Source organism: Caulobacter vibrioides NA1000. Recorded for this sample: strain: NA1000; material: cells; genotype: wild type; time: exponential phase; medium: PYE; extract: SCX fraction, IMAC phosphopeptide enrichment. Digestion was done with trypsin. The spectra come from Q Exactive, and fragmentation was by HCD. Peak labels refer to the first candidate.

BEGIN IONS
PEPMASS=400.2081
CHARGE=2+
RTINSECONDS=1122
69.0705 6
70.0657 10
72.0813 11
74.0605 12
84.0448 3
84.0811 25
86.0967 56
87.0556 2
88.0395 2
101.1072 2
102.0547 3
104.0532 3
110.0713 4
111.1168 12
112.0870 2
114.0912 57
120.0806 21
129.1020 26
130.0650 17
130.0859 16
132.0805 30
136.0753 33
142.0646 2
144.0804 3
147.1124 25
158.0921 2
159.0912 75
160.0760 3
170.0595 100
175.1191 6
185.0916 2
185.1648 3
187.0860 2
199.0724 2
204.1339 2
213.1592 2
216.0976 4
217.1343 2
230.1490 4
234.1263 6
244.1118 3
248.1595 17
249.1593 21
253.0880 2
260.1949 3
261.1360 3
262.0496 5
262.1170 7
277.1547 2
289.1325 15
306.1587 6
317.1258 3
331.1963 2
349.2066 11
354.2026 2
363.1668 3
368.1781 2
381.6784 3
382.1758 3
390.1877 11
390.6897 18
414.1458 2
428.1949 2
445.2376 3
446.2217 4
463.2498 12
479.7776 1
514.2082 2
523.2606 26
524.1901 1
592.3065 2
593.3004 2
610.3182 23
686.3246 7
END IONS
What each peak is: L/I immonium at 86.0967 | Y immonium at 136.0753 | y5 at 523.2606 | a2 at 249.1593 | F immonium at 120.0806 | y6 at 686.3246 | y1 at 175.1191 | y1-NH3 at 158.0921 | b2 at 277.1547 | R-NH3 immonium at 112.0870
Proposed peptides:
- LYGSFGR (0.90)
Modifications: none; Calculated mass: 798.4024 Da; Intensity explained: 21%; Bond coverage: 3 of 6; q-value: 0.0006; Species: Caulobacter vibrioides